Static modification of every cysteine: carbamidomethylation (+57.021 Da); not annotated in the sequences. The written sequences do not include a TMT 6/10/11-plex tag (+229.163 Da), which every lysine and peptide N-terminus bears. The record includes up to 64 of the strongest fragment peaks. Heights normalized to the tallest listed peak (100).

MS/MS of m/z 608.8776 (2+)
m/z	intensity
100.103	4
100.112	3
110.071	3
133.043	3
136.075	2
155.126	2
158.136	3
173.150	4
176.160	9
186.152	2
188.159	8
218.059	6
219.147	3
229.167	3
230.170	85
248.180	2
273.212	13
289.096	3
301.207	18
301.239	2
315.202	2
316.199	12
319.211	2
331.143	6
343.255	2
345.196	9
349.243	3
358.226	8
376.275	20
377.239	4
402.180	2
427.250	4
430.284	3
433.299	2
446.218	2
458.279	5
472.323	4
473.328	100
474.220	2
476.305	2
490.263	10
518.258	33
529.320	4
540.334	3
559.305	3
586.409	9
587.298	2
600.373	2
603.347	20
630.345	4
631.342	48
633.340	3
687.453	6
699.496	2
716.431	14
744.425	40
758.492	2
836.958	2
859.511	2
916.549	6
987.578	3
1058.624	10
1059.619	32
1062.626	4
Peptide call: AGCLIPK
Est. probability: 98%
Other candidates: none close
Chemical formula: C49[13C]8H99N11[15N]2O13S; Matched intensity: 69%; Bonds covered: 6 of 6; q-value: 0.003; Source protein: Albumin (ALB, A0A3Q2I2E9); Organism: Equus caballus; Residues whose order the peaks leave open: none
Assignments:
100.103	4	?
100.112	3	?
110.071	3	?
133.043	3	immonium C(cam)
136.075	2	?
155.126	2	?
158.136	3	?
173.150	4	?
176.160	9	?
186.152	2	?
188.159	8	?
218.059	6	internal-GC
219.147	3	?
229.167	3	?
230.170	85	intact tag
248.180	2	?
273.212	13	a1
289.096	3	?
301.207	18	b1
301.239	2	?
315.202	2	?
316.199	12	?
319.211	2	?
331.143	6	internal-GCL
343.255	2	?
345.196	9	?
349.243	3	?
358.226	8	b2
376.275	20	y1
377.239	4	?
402.180	2	?
427.250	4	?
430.284	3	?
433.299	2	?
446.218	2	?
458.279	5	?
472.323	4	?
473.328	100	y2
474.220	2	?
476.305	2	?
490.263	10	a3
518.258	33	b3
529.320	4	?
540.334	3	?
559.305	3	?
586.409	9	y3
587.298	2	?
600.373	2	?
603.347	20	a4
630.345	4	?
631.342	48	b4
633.340	3	?
687.453	6	?
699.496	2	y4
716.431	14	a5
744.425	40	b5
758.492	2	?
836.958	2	?
859.511	2	?
916.549	6	y6
987.578	3	?
1058.624	10	?
1059.619	32	?
1062.626	4	?

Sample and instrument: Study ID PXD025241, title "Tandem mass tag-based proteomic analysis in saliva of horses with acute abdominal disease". The origin of the sample is Equus caballus. The sample: material: saliva; mixed conditions: acute abdominal disease and healthy horses with pooled internal standard. Proteolysis: trypsin. The measurements were made on Q Exactive Plus.